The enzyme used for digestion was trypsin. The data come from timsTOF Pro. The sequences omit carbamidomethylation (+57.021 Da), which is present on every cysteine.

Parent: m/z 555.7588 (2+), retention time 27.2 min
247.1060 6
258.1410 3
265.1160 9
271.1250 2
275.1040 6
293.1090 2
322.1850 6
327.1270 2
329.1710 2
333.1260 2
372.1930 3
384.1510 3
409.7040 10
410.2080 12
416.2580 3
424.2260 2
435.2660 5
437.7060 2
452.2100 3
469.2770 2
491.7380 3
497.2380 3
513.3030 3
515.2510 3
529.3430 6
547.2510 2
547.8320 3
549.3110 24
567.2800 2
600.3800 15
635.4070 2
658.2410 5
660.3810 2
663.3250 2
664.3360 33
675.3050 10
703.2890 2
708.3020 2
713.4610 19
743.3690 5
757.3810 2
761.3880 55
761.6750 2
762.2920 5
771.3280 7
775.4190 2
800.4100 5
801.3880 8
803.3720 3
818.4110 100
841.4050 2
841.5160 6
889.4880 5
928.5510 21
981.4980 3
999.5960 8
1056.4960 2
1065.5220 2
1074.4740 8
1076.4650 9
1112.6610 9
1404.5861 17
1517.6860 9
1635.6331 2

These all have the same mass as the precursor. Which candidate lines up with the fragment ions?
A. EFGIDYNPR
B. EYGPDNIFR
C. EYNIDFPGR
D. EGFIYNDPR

Choice B, EYGPDNIFR. Ion types: b and y; matched: 1 for A, 8 for B, 4 for C and 1 for D.

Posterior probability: 99%
Fragment assignments:
322.1850: y2
435.2660: y3
549.3110: y4
664.3360: y5
761.3880: y6
818.4110: y7
409.7040: y7++
293.1090: b2
743.3690: y6-H2O
372.1930: y6-H2O++
800.4100: y7-H2O
801.3880: y7-NH3
275.1040: b2-H2O
658.2410: b6-H2O
771.3280: b7-H2O
265.1160: a2
547.2510: p-NH3++
327.1270: int PDN
384.1510: int GPDN